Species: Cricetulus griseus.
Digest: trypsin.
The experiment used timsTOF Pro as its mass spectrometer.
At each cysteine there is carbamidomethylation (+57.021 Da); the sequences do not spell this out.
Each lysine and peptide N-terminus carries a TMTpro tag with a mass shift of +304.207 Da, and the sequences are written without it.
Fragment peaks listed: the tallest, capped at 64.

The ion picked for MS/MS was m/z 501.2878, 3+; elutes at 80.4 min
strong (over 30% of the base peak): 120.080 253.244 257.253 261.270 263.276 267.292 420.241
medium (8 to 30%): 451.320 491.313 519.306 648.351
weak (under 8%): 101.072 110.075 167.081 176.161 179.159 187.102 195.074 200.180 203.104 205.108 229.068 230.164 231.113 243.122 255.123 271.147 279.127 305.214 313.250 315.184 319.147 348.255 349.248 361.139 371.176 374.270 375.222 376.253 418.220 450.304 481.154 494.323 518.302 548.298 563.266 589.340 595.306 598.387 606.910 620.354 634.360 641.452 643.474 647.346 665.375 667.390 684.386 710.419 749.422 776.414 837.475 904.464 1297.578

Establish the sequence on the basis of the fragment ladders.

At charge 3+, a precursor m/z of 501.2878 gives a neutral mass of 1500.842 Da.

b ladder, starting at 1.007 for a proton, read from the N-terminus:
b1 420.241: +419.234 = D with the terminal +304.21
b2 519.306: +99.065 = V
b3 648.351: +129.045 = E
b4 776.414: +128.063 = Q
b5 904.464: +128.050 = Q
From the last b ion to the whole peptide (MH+ - H2O): 579.37 = a gap that may be F + K(+304.21) (this step gives no order)

Result: DVEQQ(579.37 Da), incomplete where a mass is shown.

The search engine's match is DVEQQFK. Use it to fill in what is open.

579.37 = FK(tmtpro) (calculated 579.371)
Peptide mass: 1500.843 Da (calculated).

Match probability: 99%
Fragment ions:
mz,ion
120.080,immonium F
420.241,b1
648.351,b3
519.306,b2
451.320,y1
491.313,a2
598.387,y2
305.214,whole tag
837.475,y4-NH3
101.072,immonium Q
776.414,b4
620.354,a3
904.464,b5